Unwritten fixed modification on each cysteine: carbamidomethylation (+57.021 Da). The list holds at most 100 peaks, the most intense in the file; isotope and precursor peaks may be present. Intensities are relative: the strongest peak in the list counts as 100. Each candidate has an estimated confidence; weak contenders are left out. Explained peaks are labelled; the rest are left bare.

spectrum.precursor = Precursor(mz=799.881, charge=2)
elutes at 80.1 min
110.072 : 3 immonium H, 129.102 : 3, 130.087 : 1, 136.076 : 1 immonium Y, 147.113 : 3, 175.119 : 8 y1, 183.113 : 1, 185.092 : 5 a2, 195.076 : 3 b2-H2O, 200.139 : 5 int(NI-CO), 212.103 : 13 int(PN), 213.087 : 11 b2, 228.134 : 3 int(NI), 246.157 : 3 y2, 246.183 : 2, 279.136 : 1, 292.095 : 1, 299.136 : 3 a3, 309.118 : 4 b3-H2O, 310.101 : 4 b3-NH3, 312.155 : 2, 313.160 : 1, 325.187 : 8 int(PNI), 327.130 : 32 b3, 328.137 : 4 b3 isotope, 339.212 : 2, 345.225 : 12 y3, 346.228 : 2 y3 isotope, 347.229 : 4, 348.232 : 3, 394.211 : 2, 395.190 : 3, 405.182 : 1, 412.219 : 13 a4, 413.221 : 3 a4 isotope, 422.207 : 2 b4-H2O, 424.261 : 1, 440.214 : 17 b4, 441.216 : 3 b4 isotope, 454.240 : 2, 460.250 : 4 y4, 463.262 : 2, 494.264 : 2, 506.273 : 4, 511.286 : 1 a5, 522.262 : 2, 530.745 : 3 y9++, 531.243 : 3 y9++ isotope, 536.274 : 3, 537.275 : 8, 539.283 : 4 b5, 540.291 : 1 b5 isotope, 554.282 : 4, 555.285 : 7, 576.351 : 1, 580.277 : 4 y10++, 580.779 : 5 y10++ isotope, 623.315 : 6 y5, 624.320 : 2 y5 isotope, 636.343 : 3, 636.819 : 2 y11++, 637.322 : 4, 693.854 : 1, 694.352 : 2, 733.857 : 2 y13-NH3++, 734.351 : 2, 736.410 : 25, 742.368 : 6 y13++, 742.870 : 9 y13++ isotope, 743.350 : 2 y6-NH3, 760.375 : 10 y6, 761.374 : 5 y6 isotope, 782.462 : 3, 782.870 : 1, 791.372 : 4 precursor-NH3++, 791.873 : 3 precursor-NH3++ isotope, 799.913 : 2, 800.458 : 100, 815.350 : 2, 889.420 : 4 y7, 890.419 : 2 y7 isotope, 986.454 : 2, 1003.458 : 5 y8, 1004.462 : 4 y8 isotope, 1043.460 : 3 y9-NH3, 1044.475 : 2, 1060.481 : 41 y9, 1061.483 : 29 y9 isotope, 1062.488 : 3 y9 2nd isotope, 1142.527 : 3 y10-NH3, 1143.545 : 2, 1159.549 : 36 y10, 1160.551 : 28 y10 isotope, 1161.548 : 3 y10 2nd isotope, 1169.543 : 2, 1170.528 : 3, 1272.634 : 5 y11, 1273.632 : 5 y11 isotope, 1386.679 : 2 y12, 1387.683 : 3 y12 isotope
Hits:
1. DPNIVGNEHYDVAR 0.99
Modified residues: none | Monoisotopic mass: 1597.7485 Da | Intensity explained: 65% | Bond coverage: 13 of 13 | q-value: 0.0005 | Protein: ATP synthase F(1) complex catalytic subunit beta, mitochondrial (Atp5f1b, P56480) | Protein positions: 409-422 | Precursor neutral mass: 1597.747 Da | Cleavage: one end was not made by the enzyme | Order not shown by the fragments: none

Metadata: Taxon: Mus musculus. Sample conditions: genotype: wild type; material: heart; extract: integral membrane fraction (carbonate-extracted); time: adult. Digestion: trypsin.